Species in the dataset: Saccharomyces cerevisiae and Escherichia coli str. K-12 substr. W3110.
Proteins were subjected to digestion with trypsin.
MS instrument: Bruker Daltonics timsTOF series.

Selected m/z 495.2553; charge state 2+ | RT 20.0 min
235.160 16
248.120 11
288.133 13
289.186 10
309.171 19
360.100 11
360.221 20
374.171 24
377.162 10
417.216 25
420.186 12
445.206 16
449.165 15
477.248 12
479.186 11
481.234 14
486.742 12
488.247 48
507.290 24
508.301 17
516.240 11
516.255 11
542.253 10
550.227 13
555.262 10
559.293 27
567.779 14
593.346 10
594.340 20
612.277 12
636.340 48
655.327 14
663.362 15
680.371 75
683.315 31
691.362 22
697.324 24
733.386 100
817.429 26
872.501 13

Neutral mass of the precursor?
988.496 Da, the result of (m/z minus 1.00728) times 2.

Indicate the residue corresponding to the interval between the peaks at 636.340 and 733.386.
Spacing 97.046 -> proline (P), residue mass 97.053.

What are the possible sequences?
QQPEFAAAK (confidence 99%)

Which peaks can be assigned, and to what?
y3 at 289.186, y4 at 360.221, int PEF at 374.171, int PEFA at 445.206, prec-NH3^2+ at 486.742, y5 at 507.290, int PEFAA at 516.240, b5-H2O at 612.277, y6 at 636.340, b6-H2O at 683.315, y7 at 733.386